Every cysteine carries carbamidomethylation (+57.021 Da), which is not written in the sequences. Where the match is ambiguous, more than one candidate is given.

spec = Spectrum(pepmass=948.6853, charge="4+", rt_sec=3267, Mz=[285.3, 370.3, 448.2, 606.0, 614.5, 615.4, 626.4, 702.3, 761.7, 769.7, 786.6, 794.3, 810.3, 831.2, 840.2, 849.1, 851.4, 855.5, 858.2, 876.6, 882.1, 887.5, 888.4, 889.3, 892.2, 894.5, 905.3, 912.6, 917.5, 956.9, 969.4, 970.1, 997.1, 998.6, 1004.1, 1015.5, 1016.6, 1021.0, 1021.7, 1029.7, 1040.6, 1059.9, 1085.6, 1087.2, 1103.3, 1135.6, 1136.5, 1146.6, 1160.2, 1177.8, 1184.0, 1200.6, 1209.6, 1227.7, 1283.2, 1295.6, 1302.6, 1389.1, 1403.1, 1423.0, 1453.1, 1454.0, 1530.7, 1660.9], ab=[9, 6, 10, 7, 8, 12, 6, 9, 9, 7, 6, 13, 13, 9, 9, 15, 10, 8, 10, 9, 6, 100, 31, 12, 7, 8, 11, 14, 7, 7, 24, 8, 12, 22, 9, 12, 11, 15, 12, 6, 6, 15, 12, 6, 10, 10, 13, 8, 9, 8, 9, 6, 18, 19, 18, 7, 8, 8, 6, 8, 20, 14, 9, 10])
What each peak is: 285.3 -> b2, 370.3 -> a3, 761.7 -> b13²⁺, 794.3 -> y15²⁺, 849.1 -> y16-H2O²⁺, 858.2 -> y16²⁺, 887.5 -> y9, 888.4 -> y9 13C, 998.6 -> b9, 1015.5 -> y10, 1021.0 -> y18²⁺, 1059.9 -> y28³⁺, 1103.3 -> b18²⁺, 1135.6 -> y20²⁺, 1227.7 -> b11, 1389.1 -> b23²⁺, 1453.1 -> b24²⁺
Peptide: FHLSEPEASTQFM[Oxidation]TQYYQDSQKLQPGEGSSEPK with an M+1 precursor
Estimated probability: 0.30
Alternatives: FHLSEPEASTQFM[Oxidation]TQ[Deamidated]YYQDSQKLQPGEGSSEPK, 0.30; FHLSEPEASTQFM[Oxidation]TQYYQDSQ[Deamidated]KLQPGEGSSEPK, 0.10; FHLSEPEASTQFM[Oxidation]TQYYQ[Deamidated]DSQKLQPGEGSSEPK, 0.10
Neutral mass: 3790.712 Da (M+1 peak)

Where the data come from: organism=Sus scrofa domesticus. Recorded for this sample: strain: Pietrain; material: epididymal spermatozoa; health: mature fertile; fraction: gel band 14; extract: SDS extraction, SDS-PAGE in-gel tryptic digest. Enzyme: trypsin. The instrument in this experiment was LTQ Orbitrap Velos; ions were fragmented by CID. Expect fragment mass errors of up to 0.5 m/z.